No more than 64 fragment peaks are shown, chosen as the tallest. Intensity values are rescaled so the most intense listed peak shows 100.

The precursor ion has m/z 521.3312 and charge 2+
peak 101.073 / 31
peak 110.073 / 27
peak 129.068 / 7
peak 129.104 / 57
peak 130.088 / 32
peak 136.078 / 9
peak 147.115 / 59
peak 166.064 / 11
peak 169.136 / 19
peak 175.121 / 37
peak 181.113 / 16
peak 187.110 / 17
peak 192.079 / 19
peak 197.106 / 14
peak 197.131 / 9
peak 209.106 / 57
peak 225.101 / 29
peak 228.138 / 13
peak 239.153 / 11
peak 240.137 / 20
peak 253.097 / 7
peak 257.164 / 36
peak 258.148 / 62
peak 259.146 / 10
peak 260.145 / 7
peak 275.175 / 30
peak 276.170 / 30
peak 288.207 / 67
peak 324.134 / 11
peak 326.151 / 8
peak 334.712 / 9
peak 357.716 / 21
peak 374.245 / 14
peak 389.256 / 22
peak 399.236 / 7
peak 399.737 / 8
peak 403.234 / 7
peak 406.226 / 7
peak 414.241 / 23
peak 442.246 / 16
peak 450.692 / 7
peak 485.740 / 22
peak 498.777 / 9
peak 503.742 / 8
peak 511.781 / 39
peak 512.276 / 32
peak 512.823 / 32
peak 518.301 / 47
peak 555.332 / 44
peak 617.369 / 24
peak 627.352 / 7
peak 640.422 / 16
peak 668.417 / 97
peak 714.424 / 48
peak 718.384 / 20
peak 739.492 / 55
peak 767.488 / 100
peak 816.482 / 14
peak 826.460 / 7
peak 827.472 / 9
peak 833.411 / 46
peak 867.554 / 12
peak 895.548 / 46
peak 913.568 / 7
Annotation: b7 = 767.49; b6 = 668.42; y2-NH3 = 258.15; y1 = 147.12; y1-H2O = 129.10; a7 = 739.49; b8 = 895.55; b5 = 555.33; y2-H2O = 257.16; y1-NH3 = 130.09; parent-NH3^2 = 512.82; Imm-Q = 101.07; y2 = 275.18; b4 = 442.25; a6 = 640.42; y3 = 374.25; a8 = 867.55; b2-NH3 = 239.15; b6^2 = 334.71
Putative peptide: RVGEILVQK (99%)
Mods: none | Formula: C46H84N14O13 | Calculated mass: 1040.6342 Da | Error: +13.1 ppm | Matched intensity: 46% | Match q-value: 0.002 | Protein: 2,3-bisphosphoglycerate-dependent phosphoglycerate mutase (gpmA, A0A9Q3SY27) | Location: 39-47 | Protein's organism: Leuconostoc gasicomitatum | Precursor neutral mass: 1040.648 Da | Residues the ladder does not order: R1-E4

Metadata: The sample: material: bacterial cells; medium: meat simulation medium; time: exponential growth phase. Cleaved with trypsin. Instrument: Q Exactive HF-X (fragmentation by HCD).